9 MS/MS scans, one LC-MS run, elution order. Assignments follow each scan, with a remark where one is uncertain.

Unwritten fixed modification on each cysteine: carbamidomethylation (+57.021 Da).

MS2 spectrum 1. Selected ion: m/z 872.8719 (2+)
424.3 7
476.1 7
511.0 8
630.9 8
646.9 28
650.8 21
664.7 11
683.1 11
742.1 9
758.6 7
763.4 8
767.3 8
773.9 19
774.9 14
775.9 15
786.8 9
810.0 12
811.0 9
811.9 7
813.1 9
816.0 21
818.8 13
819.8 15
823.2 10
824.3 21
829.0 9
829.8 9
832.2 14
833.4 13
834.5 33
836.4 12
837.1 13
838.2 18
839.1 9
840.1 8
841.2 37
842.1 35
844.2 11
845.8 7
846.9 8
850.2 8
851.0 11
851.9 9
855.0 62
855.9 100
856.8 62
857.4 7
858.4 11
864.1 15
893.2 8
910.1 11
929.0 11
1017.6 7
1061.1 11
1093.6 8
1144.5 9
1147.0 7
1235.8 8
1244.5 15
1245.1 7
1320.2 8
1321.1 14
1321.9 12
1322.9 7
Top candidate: M(ox)YLSSSGDNPSNDDVK
Est. probability: 90%
Other contenders: n/a
Marked peaks:
mz,ion
476.1,y4
511.0,b4
742.1,b7
773.9,y7
1147.0,y11
1321.1,y13

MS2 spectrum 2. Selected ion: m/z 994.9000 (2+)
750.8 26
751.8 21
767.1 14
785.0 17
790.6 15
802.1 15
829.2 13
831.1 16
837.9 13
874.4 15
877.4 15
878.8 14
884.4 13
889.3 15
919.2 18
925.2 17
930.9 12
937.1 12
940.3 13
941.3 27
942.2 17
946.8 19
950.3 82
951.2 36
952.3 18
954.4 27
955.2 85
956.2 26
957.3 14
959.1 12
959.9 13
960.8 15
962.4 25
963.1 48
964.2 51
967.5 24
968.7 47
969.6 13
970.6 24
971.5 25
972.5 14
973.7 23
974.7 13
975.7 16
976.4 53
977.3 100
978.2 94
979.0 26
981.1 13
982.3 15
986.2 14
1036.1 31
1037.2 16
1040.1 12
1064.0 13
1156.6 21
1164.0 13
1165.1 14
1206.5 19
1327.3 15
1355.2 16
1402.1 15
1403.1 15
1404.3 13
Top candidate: GSAANWSQFDTDTQM(ox)NEA
Est. probability: 90%
Other contenders: n/a
Marked peaks:
mz,ion
925.2,y8

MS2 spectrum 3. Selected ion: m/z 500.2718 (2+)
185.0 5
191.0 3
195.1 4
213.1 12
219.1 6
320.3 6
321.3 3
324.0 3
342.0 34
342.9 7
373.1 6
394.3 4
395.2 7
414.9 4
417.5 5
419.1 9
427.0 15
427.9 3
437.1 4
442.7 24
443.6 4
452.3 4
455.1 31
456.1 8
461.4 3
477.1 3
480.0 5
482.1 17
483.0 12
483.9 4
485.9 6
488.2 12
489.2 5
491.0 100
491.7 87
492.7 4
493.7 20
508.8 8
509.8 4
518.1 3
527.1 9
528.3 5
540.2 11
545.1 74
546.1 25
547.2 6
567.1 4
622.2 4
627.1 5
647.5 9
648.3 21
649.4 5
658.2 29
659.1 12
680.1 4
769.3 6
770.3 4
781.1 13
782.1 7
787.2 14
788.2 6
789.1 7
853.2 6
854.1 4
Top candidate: DPEIGDLLK
Est. probability: 99%
Other contenders: n/a
Marked peaks:
mz,ion
185.0,a2
195.1,b2-18
213.1,b2
324.0,b3-18
342.0,b3
373.1,y3
437.1,b4-18
442.7,y8^2+
455.1,b4
456.1,b4 isotope
488.2,y4
489.2,y4 isotope
491.0,precursor-18^2+
527.1,y5-18
545.1,y5
546.1,y5 isotope
627.1,b6
658.2,y6
659.1,y6 isotope
769.3,y7-18
787.2,y7
788.2,y7 isotope
853.2,b8
854.1,b8 isotope

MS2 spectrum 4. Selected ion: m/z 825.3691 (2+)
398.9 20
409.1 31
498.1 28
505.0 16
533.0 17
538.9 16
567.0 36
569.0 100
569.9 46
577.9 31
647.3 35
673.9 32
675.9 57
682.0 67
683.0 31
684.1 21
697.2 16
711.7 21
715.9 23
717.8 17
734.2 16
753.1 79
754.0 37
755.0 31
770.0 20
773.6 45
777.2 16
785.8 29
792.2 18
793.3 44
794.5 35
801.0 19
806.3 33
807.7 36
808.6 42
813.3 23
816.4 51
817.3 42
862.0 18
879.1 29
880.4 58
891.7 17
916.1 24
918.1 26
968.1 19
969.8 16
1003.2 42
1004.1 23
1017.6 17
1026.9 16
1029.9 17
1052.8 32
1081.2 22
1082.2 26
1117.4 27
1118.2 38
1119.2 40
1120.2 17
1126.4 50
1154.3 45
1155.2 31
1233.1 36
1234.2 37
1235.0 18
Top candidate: FGVLDDSYALCM(ox)SR
Est. probability: 99%
Other contenders: n/a
Marked peaks:
mz,ion
398.9,b4-18
409.1,y3
569.0,y4
569.9,y4 isotope
647.3,b6
673.9,y11^2+
682.0,y5
683.0,y5 isotope
734.2,b7
753.1,y6
754.0,y6 isotope
816.4,precursor-18^2+
879.1,b8-18
916.1,y7
968.1,b9
1003.2,y8
1004.1,y8 isotope
1081.2,b10
1118.2,y9
1233.1,y10

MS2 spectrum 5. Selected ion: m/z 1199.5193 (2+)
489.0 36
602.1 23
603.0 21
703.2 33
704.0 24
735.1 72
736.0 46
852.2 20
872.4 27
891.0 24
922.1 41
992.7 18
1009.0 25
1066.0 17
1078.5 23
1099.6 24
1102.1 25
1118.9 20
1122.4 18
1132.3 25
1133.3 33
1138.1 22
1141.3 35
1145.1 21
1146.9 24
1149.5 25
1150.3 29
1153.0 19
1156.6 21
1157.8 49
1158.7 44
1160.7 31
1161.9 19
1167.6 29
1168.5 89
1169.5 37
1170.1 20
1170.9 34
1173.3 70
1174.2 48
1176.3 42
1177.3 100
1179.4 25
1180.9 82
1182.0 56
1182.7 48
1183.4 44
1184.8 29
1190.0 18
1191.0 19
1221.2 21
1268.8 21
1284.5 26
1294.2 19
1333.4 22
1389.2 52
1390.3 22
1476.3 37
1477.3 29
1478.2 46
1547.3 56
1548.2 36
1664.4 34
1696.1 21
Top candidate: M(ox)VYDYYASGAEDQWTLAENR
Est. probability: 90%
Other contenders: n/a
Marked peaks:
mz,ion
489.0,y4
602.1,y5
703.2,y6
922.1,b7
1009.0,b8
1066.0,b9
1132.3,y9
1190.0,precursor-18^2+
1389.2,y12
1390.3,y12 isotope
1476.3,y13
1477.3,y13 isotope
1547.3,y14
1548.2,y14 isotope

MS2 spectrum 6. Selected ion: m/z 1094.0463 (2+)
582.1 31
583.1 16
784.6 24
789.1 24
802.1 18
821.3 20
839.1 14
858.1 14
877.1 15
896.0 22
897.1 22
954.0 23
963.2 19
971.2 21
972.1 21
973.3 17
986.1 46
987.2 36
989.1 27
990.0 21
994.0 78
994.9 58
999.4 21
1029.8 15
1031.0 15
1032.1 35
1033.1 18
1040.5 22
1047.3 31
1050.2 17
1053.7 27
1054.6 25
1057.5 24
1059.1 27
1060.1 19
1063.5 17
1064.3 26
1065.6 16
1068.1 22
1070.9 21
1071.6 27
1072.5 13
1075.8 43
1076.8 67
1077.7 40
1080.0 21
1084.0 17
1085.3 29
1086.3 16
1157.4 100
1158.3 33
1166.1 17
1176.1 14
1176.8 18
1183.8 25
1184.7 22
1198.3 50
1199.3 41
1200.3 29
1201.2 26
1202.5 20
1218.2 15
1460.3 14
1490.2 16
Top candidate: EAPAGTYDAIIVDSSDPIGPAK
Est. probability: 90%
Other contenders: n/a
Marked peaks:
mz,ion
582.1,y6
583.1,y6 isotope
858.1,b9-18
971.2,b10-18
986.1,y10
987.2,y10 isotope
989.1,b10
990.0,b10 isotope
994.0,y20^2+
1085.3,y11
1086.3,y11 isotope
1198.3,y12
1199.3,y12 isotope
1490.2,b15

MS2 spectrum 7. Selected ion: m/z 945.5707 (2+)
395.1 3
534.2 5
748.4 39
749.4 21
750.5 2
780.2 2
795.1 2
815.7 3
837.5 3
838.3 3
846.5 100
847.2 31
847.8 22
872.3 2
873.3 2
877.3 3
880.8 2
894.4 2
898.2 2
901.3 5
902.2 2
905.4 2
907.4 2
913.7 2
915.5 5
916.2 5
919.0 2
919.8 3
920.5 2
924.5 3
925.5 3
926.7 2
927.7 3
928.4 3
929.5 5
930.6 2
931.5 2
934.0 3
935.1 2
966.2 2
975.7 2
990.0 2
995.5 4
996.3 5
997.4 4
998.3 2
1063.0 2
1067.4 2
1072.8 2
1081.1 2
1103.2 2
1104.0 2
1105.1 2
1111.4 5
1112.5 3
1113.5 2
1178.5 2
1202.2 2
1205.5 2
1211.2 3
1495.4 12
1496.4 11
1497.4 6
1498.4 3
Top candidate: VVPVPSSIDPVVAASVLLK
Est. probability: 60%
Other contenders: something unlisted (prob. 40%)
Marked peaks:
mz,ion
395.1,b4
748.4,y15^2+
846.5,y17^2+
996.3,y10
1111.4,y11
1112.5,y11 isotope
1495.4,y15
1496.4,y15 isotope

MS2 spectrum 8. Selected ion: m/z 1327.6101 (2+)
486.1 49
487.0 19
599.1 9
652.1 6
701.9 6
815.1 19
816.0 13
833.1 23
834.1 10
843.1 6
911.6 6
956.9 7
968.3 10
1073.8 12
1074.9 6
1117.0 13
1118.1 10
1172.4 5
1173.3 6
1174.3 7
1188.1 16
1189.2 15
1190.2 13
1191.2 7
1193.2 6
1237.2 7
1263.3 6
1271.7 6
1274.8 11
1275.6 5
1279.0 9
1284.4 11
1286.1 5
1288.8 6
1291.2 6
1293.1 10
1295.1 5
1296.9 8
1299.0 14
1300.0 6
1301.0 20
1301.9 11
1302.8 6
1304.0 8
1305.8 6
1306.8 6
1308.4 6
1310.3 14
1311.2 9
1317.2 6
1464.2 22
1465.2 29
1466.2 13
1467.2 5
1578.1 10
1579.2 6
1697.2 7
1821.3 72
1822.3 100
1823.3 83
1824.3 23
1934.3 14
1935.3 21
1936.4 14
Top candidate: YYETYLPFLFEACNDEIPDVR
Est. probability: 99%
Other contenders: n/a
Marked peaks:
mz,ion
486.1,y4
487.0,y4 isotope
599.1,y5
701.9,b5-18
815.1,b6-18
833.1,b6
834.1,b6 isotope
843.1,y7
1117.0,y9
1118.1,y9 isotope
1172.4,b9-18
1173.3,b9-17
1188.1,y10
1317.2,y11
1464.2,y12

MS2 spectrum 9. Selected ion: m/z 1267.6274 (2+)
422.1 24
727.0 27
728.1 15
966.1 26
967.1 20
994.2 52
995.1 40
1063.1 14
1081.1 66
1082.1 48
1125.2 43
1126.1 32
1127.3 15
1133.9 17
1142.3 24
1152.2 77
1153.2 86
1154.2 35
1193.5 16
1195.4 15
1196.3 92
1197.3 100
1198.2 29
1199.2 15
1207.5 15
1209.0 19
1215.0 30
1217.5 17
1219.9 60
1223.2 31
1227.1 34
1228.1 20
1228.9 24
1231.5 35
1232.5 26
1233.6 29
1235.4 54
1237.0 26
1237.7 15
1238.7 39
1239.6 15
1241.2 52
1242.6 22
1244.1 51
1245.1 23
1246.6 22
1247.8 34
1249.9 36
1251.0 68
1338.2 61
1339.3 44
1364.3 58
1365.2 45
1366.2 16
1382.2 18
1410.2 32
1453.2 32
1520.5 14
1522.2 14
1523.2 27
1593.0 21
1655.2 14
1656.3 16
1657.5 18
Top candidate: (pyro)-QMVQEGALTALASVADSSQELFQK
Est. probability: 90%
Other contenders: n/a
Marked peaks:
mz,ion
422.1,y3
727.0,b7
728.1,b7 isotope
966.1,y8
967.1,y8 isotope
994.2,b10-18
995.1,b10-18 isotope
1063.1,y9-18
1081.1,y9
1082.1,y9 isotope
1125.2,b11
1126.1,b11 isotope
1152.2,y10
1196.3,b12
1338.2,y12
1339.3,y12 isotope
1364.3,b14-18
1365.2,b14-18 isotope
1382.2,b14

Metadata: Digest: trypsin. For these spectra the fragmentation method was CID. MS2 resolution: low (0.5 m/z tolerance).